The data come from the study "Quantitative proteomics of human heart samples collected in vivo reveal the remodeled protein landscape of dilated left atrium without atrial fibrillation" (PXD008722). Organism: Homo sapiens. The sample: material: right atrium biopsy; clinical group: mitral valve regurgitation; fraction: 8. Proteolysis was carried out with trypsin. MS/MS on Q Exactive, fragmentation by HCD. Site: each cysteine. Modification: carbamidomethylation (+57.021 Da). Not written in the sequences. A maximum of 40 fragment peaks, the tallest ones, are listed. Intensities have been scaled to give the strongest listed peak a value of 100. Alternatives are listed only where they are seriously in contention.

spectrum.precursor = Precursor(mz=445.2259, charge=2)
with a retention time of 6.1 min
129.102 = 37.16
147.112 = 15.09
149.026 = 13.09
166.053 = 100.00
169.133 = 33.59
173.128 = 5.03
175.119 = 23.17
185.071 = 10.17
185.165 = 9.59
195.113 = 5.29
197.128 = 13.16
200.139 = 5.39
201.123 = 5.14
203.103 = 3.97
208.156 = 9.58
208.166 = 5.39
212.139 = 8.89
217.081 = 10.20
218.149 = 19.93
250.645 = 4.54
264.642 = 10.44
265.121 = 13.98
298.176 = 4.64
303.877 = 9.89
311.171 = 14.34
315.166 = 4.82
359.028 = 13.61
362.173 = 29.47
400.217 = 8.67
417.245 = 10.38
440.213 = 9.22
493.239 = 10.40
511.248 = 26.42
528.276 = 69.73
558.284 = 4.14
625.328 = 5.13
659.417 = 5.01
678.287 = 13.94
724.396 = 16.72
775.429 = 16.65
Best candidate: KAQ(deam)AQPVM(ox)
Confidence in the match: probable
PTMs: deamidation on Q3 and oxidation on M8; Calculated mass: 888.4375 Da; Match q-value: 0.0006; Organism: Homo sapiens; Neutral mass: 888.437 Da
Annotation:
- 166.053: y1
- 169.133: PV-CO internal
- 197.128: PV internal
- 200.139: b2
- 201.123: y2-CH4SO
- 264.642: b5^2
- 265.121: y2
- 298.176: y3-CH4SO
- 311.171: b3-H2O
- 362.173: y3
- 400.217: b4
- 511.248: b5-NH3
- 528.276: b5
- 625.328: b6
- 724.396: b7